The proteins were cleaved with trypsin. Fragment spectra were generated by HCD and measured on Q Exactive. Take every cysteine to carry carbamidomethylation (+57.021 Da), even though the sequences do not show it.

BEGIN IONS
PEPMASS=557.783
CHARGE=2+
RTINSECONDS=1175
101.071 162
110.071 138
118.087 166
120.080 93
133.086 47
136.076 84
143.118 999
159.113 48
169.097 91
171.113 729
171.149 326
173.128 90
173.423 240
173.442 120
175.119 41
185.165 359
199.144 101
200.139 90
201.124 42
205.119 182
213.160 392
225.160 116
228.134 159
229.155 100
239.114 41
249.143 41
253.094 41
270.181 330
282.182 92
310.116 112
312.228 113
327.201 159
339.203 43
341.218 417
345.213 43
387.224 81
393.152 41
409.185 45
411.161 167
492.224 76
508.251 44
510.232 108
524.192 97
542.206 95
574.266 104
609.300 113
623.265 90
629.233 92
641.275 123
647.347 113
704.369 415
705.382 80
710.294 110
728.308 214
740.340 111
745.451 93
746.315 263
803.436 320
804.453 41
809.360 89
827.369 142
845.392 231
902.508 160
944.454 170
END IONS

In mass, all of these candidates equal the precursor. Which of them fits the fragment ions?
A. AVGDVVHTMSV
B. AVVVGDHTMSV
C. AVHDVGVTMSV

Select B (AVVVGDHTMSV). The b and y ions that match come to 6 for A, 8 for B and 4 for C.

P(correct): 99%
Peaks accounted for:
a2	143.118
b2	171.113
b3	270.181
y7	746.315
y8	845.392
y7-H2O	728.308
y2	205.119
y9	944.454
internal GDHT	411.161
y1	118.087
y8-H2O	827.369
imm. H	110.071
internal GDH	310.116
y5	574.266
internal VGDH	409.185